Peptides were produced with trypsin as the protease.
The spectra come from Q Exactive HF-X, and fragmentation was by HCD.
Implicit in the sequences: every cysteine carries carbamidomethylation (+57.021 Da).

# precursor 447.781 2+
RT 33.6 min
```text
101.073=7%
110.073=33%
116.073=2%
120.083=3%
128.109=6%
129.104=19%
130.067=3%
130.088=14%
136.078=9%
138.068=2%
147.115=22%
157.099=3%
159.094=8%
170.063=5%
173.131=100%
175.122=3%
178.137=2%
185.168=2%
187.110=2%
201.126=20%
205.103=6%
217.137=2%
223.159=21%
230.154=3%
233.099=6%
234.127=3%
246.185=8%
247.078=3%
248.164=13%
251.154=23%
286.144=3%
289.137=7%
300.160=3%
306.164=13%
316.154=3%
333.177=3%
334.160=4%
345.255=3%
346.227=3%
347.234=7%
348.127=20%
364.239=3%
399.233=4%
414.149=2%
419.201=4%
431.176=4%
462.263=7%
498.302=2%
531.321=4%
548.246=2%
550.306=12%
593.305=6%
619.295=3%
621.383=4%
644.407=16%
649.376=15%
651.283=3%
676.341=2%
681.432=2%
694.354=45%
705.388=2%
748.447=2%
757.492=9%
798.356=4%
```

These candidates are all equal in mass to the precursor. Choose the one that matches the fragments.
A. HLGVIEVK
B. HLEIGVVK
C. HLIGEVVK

C fits best. b and y ions matched in the spectrum: 7 for A, 9 for B and 11 for C.

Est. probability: 99%
Ions assigned: {"imm H": 110.073, "y1-H2O+": 129.104, "y1-NH3+": 130.088, "y1+": 147.115, "a2+": 223.159, "y2+": 246.185, "b2+": 251.154, "int(GEV)": 286.144, "int(IGE)": 300.160, "y3+": 345.255, "b3-H2O+": 346.227, "b3+": 364.239, "y5+": 531.321, "b5+": 550.306, "a6+": 621.383, "y6+": 644.407, "b6+": 649.376, "b7+": 748.447, "y7+": 757.492}